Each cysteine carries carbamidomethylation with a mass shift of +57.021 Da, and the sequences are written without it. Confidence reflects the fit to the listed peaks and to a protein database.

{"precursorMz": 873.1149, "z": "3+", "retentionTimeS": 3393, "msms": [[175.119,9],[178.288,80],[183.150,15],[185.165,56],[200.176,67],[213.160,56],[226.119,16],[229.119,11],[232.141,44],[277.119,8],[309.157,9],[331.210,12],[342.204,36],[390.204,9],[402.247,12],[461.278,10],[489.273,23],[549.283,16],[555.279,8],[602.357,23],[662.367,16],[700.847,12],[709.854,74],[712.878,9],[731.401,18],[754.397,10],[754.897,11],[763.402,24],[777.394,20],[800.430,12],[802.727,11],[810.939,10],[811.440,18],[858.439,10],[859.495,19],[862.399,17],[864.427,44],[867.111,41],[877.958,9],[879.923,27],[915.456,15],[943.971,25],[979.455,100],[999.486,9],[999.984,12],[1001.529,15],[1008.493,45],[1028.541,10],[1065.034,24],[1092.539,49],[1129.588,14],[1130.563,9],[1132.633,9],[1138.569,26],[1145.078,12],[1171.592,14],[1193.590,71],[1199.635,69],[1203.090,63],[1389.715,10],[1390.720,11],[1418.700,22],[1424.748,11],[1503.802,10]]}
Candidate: IVEFIEKPDQPQTLDSDIM(ox)AVGR - 0.99
PTMs: oxidation on M19 | Calculated mass: 2616.3105 Da | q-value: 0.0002 | Source protein: UTP--glucose-1-phosphate uridylyltransferase (galF, P0AAB7) | Species: Escherichia coli | Precursor neutral mass: 2616.323 Da | Stretches of unproven order: I1-V2, P8-Q10, P11-Q12
Assigned peaks:
175.119  y1+
232.141  y2+
331.210  y3+
402.247  y4+
549.283  y5+
662.367  y6+
777.394  y7+
864.427  y8+
979.455  y9+
1092.539  y10+
1193.590  y11+
1418.700  y13+
709.854  y13++
879.923  y16++
943.971  y17++
1008.493  y18++
1065.034  y19++
1138.569  y20++
1203.090  y21++
213.160  b2+
342.204  b3+
489.273  b4+
602.357  b5+
731.401  b6+
859.495  b7+
1199.635  b10+
1424.748  b12+
712.878  b12++
763.402  b13++
800.430  y8-CH4SO+
915.456  y9-CH4SO+
1028.541  y10-CH4SO+
1129.588  y11-CH4SO+
700.847  y13-H2O++
999.486  y18-H2O++
999.984  y18-NH3++
754.397  b13-H2O++
810.939  b14-H2O++
185.165  a2+
461.278  a4+
867.111  prec-H2O+++
226.119  internal QP
229.119  internal VE
277.119  internal EF
390.204  internal EFI
555.279  internal PQTLD
754.897  b13-H2O++ iso1
811.440  b14-H2O++ iso1

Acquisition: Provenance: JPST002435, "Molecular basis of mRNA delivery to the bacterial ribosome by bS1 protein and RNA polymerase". Organism of origin: Escherichia coli. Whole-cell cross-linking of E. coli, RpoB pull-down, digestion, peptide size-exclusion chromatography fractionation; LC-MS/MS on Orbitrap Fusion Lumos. Sample conditions: fraction: peptide SEC fraction 7. Proteolysis was carried out with trypsin. Peptides were fragmented with HCD and the spectra were recorded on Orbitrap Fusion Lumos.